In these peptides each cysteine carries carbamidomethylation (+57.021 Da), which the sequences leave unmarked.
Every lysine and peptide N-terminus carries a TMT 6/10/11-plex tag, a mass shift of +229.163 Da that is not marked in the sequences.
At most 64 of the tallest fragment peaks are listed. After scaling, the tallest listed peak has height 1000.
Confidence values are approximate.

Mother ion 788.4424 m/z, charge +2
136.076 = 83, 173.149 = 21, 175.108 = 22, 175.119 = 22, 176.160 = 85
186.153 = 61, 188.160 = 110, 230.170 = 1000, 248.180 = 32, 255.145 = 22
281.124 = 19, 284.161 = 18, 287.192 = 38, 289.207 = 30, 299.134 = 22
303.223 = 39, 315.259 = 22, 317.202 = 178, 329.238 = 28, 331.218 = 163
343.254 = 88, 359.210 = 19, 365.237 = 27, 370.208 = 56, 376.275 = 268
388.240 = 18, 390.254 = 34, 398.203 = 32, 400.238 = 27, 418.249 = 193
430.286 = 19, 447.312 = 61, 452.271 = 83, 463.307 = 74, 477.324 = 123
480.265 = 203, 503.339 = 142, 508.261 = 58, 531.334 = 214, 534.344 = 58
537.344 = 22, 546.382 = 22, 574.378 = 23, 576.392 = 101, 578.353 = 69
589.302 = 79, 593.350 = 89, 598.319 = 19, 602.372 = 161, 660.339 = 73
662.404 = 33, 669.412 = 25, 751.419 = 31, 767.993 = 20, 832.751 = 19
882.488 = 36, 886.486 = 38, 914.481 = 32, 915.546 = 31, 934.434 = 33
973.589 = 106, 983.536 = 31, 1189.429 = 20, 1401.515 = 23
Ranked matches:
1. SYITGYQASK - 99%
Formula: C66[13C]8H116N14[15N]2O21 | Calculated monoisotopic mass: 1574.8710 Da | Cleavages seen: 9 of 9 | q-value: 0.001 | Precursor neutral mass: 1574.870 Da | Residues the ladder does not order: none
Annotation: 376.28 = y1 | 463.31 = y2 | 534.34 = y3 | 662.40 = y4 | 882.49 = y6 | 983.54 = y7 | 317.20 = b1 | 480.27 = b2 | 593.35 = b3 | 751.42 = b5 | 914.48 = b6 | 289.21 = a1 | 452.27 = a2 | 886.49 = a6 | 136.08 = Y immonium | 230.17 = whole tag

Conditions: Enzymatic digestion was performed using trypsin. Tandem mass spectra were obtained on Q Exactive by means of HCD fragmentation.